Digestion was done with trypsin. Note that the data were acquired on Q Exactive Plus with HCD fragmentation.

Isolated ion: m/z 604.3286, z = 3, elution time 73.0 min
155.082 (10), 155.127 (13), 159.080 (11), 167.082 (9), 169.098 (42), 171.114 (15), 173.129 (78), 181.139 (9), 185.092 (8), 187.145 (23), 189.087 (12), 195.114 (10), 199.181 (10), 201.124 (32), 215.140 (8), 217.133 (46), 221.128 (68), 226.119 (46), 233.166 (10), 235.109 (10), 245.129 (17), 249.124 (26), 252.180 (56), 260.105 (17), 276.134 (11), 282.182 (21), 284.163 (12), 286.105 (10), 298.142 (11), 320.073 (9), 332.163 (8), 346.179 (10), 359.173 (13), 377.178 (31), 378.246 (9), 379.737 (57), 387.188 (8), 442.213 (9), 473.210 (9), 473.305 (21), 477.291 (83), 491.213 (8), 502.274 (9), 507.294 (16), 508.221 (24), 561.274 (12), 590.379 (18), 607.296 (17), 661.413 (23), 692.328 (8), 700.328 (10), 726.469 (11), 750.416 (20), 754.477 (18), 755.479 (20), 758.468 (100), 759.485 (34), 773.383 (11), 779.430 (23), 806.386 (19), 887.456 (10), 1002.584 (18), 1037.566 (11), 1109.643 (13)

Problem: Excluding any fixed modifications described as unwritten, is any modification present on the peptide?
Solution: Yes, it bears a heavy SILAC label on K16.

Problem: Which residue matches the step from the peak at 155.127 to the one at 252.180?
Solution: Gap 97.053: proline (P), residue mass 97.053.

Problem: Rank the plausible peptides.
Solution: TFQMVTTPFPALPQPK(+8.01), 0.99

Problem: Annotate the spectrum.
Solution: 155.127 (y1); 221.128 (a2); 249.124 (b2); 252.180 (y2); 282.182 (internal PAL); 332.163 (internal MVT); 346.179 (internal TPF); 359.173 (b3-H2O); 377.178 (b3); 379.737 (y7++); 477.291 (y4); 507.294 (internal PALPQ); 508.221 (b4); 590.379 (y5); 607.296 (b5); 661.413 (y6); 758.468 (y7); 1002.584 (y9)

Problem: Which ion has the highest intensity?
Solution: It is y7 at m/z 758.468: the last 7 residues (PALPQPK), charge 1+.

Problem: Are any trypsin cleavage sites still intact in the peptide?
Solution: Zero missed sites.

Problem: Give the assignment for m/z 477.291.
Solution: The peak at m/z 477.291 is assigned to y4, which represents the last 4 residues (PQPK), charge 1+.

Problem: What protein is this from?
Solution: BRD4-interacting chromatin-remodeling complex-associated protein (BICRA, Q9NZM4), residues 942 to 957.